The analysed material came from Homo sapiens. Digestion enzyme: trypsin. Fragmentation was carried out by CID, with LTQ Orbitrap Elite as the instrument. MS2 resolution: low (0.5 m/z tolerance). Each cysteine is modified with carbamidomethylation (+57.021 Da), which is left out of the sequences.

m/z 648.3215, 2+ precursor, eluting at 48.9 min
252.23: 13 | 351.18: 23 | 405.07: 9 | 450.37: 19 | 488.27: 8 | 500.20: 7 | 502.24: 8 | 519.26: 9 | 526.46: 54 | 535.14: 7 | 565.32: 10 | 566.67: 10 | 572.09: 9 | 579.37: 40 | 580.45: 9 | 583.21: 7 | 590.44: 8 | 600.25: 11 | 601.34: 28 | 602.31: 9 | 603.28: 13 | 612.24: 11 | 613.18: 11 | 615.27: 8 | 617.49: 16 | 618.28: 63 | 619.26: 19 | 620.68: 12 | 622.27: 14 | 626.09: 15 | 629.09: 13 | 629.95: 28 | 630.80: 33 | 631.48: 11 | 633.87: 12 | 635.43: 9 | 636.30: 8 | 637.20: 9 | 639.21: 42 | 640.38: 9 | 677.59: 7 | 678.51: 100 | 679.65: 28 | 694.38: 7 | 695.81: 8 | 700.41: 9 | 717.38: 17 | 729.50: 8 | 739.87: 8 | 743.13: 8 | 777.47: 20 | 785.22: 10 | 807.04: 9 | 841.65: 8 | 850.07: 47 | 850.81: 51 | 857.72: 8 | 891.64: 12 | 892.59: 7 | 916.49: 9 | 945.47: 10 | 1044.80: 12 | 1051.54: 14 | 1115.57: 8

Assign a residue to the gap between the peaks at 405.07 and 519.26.
The spacing of 114.19 matches asparagine (N), whose residue mass is 114.04.

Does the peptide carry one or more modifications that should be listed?
Yes. To report: a heavy SILAC label on R11.

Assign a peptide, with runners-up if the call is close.
1. DECNVVEVVAR(+6.02), probability 99%

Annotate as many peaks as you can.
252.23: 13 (y2) | 351.18: 23 (y3) | 405.07: 9 (b3) | 450.37: 19 (y4) | 488.27: 8 (n/a) | 500.20: 7 (n/a) | 502.24: 8 (b4-17) | 519.26: 9 (b4) | 526.46: 54 (y9(2+)) | 535.14: 7 (n/a) | 565.32: 10 (n/a) | 566.67: 10 (n/a) | 572.09: 9 (n/a) | 579.37: 40 (y5) | 580.45: 9 (y5 M+1) | 583.21: 7 (n/a) | 590.44: 8 (n/a) | 600.25: 11 (b5-18) | 601.34: 28 (b5-17) | 602.31: 9 (b5-17 M+1) | 603.28: 13 (n/a) | 612.24: 11 (n/a) | 613.18: 11 (n/a) | 615.27: 8 (n/a) | 617.49: 16 (n/a) | 618.28: 63 (b5) | 619.26: 19 (b5 M+1) | 620.68: 12 (n/a) | 622.27: 14 (n/a) | 626.09: 15 (n/a) | 629.09: 13 (n/a) | 629.95: 28 (n/a) | 630.80: 33 (n/a) | 631.48: 11 (n/a) | 633.87: 12 (n/a) | 635.43: 9 (n/a) | 636.30: 8 (n/a) | 637.20: 9 (n/a) | 639.21: 42 (precursor-18(2+)) | 640.38: 9 (n/a) | 677.59: 7 (n/a) | 678.51: 100 (y6) | 679.65: 28 (y6 M+1) | 694.38: 7 (n/a) | 695.81: 8 (n/a) | 700.41: 9 (n/a) | 717.38: 17 (b6) | 729.50: 8 (n/a) | 739.87: 8 (n/a) | 743.13: 8 (n/a) | 777.47: 20 (y7) | 785.22: 10 (n/a) | 807.04: 9 (n/a) | 841.65: 8 (n/a) | 850.07: 47 (n/a) | 850.81: 51 (n/a) | 857.72: 8 (n/a) | 891.64: 12 (y8) | 892.59: 7 (y8 M+1) | 916.49: 9 (n/a) | 945.47: 10 (b8) | 1044.80: 12 (n/a) | 1051.54: 14 (y9) | 1115.57: 8 (b10)